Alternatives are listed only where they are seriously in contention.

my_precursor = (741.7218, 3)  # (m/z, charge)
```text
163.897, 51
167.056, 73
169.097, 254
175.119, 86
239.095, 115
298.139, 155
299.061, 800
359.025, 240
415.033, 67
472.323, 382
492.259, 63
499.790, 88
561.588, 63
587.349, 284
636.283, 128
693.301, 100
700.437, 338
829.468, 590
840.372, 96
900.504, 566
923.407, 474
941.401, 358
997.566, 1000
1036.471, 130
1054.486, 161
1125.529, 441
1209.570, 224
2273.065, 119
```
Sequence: C(pyrocam)ELLHGFTLATPAEIDAIIR, probability 0.70
Labelled peaks: 997.566 [y9]; 829.468 [y7]; 900.504 [y8]; 923.407 [b8-H2O]; 1125.529 [b10]; 472.323 [y4]; 941.401 [b8]; 700.437 [y6]; 587.349 [y5]; 169.097 [int(PA)]; 1054.486 [b9]; 298.139 [int(PAE)]; 1036.471 [b9-H2O]; 636.283 [b5]; 693.301 [b6]; 840.372 [b7]; 175.119 [y1]

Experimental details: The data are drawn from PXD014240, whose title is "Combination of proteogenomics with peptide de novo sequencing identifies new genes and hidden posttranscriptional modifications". Material from Sordaria macrospora was analysed. Recorded for this sample: strain: R19027 (wild type); genotype: wild type; genome: PRJNA391581; material: mycelium; time: 7 days; medium: BMM liquid medium; method: trypsin digestion, pH 8. The proteins had been digested by trypsin.